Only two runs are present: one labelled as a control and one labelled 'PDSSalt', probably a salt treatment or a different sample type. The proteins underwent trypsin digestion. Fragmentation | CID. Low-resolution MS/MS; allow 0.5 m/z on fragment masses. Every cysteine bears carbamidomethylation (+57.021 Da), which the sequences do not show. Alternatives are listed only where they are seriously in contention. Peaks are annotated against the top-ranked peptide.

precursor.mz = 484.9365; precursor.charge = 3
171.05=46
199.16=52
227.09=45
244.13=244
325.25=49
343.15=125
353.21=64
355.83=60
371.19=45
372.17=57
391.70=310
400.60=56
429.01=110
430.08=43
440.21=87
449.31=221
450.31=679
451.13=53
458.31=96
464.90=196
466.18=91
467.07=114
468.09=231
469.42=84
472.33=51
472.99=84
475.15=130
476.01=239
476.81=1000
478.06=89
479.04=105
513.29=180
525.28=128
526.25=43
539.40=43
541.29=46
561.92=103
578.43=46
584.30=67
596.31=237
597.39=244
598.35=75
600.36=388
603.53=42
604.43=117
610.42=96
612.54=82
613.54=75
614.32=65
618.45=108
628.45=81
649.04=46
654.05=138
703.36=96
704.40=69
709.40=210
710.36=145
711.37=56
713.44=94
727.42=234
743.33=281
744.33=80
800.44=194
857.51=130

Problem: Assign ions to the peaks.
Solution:
y5 597.39
y6^2 +L 355.83
y7 +F 857.51
y8^2 +A 464.90
y11^2 +GVD 600.36
y12^2 +P 649.04
b5 525.28
b6 +A 596.31
b7 +F 743.33
b7^2 372.17
b10^2 +LEH 561.92
b11^2 +L 618.45
b12^2 +A 654.05
y4-H2O 450.31
b8^2 or y7^2 429.01
precursor-H2O^3 479.04
y4-H2O 13C 451.13
b5 13C 526.25
y5 13C 598.35
b7 13C 744.33

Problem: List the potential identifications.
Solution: RPGVDAFLEHLAK
P(correct): 99%
Next best: none in contention